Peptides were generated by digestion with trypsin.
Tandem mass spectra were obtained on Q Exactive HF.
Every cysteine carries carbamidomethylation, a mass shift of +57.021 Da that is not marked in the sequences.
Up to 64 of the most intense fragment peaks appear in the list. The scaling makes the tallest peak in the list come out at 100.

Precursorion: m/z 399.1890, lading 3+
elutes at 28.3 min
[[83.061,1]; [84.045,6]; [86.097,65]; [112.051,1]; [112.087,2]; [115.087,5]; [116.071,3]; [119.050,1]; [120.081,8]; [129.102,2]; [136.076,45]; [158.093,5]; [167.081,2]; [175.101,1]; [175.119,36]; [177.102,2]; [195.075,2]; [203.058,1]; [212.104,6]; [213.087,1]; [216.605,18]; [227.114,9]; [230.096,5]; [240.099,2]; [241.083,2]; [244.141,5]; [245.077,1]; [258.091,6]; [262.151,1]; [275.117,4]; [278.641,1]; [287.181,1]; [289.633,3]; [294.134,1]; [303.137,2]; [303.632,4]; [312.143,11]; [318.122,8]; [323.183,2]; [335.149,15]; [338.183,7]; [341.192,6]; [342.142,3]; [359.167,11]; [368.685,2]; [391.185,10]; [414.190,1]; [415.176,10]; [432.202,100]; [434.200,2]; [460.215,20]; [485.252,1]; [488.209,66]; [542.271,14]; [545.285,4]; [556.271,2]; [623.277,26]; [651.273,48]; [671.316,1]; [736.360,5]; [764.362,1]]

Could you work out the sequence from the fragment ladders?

Since the precursor at m/z 399.1890 has charge 3+, its neutral mass is 1194.545 Da.

The y series is read from the C-terminus and starts from water plus a proton (19.018):
y1 175.119: +156.101 = R
y2 335.149: +160.030 = C(+57.02)
y3 432.202: +97.053 = P
y4 545.285: +113.083 = L/I
From the last y ion to the whole peptide (MH+): 650.27 = a gap of unknown composition

b series, reading in from the N-terminus, initial value a proton (1.007):
b2 244.141: +243.134 = tentatively D + K, or R + S, order unknown
b3 359.167: +115.026 = D
b4 488.209: +129.042 = E
b5 651.273: +163.064 = Y
b6 764.362: +113.089 = L/I
From: last b ion; to: whole peptide (MH+ - H2O); difference: 413.18 = a gap of unknown composition

Putting the steps together: <gap 243.134>DEYLPCR. This is not a full sequence. Read L as L or I.

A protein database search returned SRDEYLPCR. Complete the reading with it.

The gap of 243.134 is SR, calculated 243.133.
Peptide mass: 1194.545 Da (calculated).

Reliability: 99%
Peak identities: 84.05 -> imm E-H2O | 86.10 -> imm L/I | 112.09 -> imm R-NH3 | 136.08 -> imm Y | 158.09 -> y1-NH3 | 175.12 -> y1 | 216.61 -> y3++ | 227.11 -> b2-NH3 | 230.10 -> PC-CO internal | 244.14 -> b2 | 245.08 -> DE internal | 258.09 -> PC internal | 318.12 -> y2-NH3 | 335.15 -> y2 | 342.14 -> b3-NH3 | 359.17 -> b3 | 414.19 -> y3-H2O | 415.18 -> y3-NH3 | 432.20 -> y3 | 460.22 -> a4 | 488.21 -> b4 | 545.29 -> y4 | 623.28 -> a5 | 651.27 -> b5 | 736.36 -> a6 | 764.36 -> b6